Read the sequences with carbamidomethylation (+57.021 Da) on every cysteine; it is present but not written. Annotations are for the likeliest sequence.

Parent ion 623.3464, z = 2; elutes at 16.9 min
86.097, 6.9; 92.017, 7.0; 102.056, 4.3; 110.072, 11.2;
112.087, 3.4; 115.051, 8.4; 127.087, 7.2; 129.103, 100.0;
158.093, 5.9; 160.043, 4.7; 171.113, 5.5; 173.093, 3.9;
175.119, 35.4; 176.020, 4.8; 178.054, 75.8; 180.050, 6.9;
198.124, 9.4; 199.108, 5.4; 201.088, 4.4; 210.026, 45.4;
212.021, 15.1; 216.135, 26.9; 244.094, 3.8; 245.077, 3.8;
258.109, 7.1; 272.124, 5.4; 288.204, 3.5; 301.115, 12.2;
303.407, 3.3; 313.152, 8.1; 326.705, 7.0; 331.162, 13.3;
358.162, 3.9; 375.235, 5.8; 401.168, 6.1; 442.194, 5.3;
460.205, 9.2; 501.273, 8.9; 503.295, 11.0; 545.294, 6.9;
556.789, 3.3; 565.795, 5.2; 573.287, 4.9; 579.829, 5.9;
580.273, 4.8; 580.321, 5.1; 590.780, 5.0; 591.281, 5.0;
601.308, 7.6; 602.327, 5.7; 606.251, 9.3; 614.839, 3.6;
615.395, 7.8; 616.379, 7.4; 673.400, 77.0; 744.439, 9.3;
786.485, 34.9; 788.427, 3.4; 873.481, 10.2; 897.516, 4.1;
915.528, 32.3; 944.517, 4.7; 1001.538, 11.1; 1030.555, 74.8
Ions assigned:
ion	m/z
y1+ +R	175.119
y3+ +TV	375.235
y4+ +Q	503.295
y5+ +I	616.379
y6+ +G	673.400
y7+ +I	786.485
y8+ +E	915.528
y9+ +D	1030.555
y10++ +K	579.829
b2+ +SK	216.135
b3+ +D	331.162
b4+ +E	460.205
b5+ +I	573.287
y1-NH3+	158.093
y8-H2O+	897.516
b2-H2O+	198.124
b2-NH3+	199.108
b3-H2O+	313.152
b4-H2O+	442.194
a5+	545.294
internal-IG	171.113
internal-DE	245.077
internal-DEI	358.162
imm. L/I	86.097
imm. E	102.056
imm. R-NH3	112.087
Matches:
1. SKDEIGIQTVR, probability 0.99
Monoisotopic mass: 1244.6725 Da
Mass error: +4.6 ppm
Measured neutral mass: 1244.678 Da
Residues the ladder does not order: T9-V10

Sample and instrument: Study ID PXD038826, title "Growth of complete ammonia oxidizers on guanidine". The biological source of the sample is Candidatus Nitrospira inopinata. Digestion enzyme: trypsin. The fragmentation method was HCD, and the measurements were made on Q Exactive HF.